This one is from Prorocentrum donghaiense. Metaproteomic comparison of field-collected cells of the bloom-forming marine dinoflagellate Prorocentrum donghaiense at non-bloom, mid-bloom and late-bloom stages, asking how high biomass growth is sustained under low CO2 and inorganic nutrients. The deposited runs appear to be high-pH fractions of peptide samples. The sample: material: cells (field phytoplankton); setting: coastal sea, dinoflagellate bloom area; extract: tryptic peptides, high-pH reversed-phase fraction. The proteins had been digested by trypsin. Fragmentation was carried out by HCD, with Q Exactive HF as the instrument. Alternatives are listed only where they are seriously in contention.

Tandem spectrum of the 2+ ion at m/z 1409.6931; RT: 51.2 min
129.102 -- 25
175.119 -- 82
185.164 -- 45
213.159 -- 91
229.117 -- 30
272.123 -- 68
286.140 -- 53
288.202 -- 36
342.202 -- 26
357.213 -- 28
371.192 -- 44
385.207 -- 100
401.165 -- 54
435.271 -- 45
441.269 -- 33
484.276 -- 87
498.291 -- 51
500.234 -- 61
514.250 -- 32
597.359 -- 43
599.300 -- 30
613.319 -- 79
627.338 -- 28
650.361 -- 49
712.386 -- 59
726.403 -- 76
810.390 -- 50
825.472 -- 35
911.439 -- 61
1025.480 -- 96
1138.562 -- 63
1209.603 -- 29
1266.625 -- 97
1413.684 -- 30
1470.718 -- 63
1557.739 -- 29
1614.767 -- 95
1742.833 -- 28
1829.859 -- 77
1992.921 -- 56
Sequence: SGSAADTQALTGYVQHYLGMHAIELGK
Probability correct: 45%
Lower-ranked matches: VEAGALSEQERSFGWEPRELEELR with an M+1 precursor (prob. 20%); none of these (prob. 35%)
Different peptides fit this precursor.
Neutral mass: 2817.372 Da
Assigned peaks (best match):
  129.102 y1-H2O+